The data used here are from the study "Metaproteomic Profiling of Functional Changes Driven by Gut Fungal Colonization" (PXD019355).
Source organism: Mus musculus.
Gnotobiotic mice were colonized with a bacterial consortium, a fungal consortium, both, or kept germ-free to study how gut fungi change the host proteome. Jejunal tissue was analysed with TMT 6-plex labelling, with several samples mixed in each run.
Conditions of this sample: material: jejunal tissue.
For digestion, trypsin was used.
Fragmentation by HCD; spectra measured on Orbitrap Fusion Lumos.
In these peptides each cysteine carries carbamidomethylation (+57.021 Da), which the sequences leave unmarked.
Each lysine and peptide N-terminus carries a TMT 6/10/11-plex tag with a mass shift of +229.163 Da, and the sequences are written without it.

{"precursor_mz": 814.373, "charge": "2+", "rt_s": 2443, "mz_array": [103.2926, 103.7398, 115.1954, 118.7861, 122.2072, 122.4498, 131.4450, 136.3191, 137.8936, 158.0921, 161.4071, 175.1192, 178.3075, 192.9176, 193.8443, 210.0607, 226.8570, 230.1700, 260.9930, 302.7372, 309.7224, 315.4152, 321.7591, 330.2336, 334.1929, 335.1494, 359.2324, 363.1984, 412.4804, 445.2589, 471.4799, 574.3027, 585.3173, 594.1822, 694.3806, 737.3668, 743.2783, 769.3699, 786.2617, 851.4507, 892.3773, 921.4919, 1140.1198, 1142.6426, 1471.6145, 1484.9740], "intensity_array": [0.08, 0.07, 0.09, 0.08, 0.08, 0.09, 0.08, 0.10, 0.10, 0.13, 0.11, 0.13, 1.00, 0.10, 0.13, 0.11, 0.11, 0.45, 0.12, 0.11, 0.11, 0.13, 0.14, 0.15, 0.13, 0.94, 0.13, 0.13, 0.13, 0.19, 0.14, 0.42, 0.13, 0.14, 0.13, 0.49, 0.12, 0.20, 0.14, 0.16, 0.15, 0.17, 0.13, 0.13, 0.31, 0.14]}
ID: QSEYIAPCDCR
Match confidence: secure, 99%
Modifications: only the fixed ones | Theoretical neutral mass: 1626.7333 Da | Share of listed intensity explained: 36% | Cleavages seen: 6 of 10 | Protein match: Xaa-Pro aminopeptidase 1 (Xpnpep1, Q6P1B1) | Species: Mus musculus | Neutral mass: 1626.731 Da | Specificity: one end was not made by the enzyme
Fragment annotation: 158.09 [y1-NH3]; 175.12 [y1]; 230.17 [whole tag]; 330.23 [a1]; 335.15 [y2]; 445.26 [b2]; 574.30 [b3]; 737.37 [b4]; 921.49 [b6]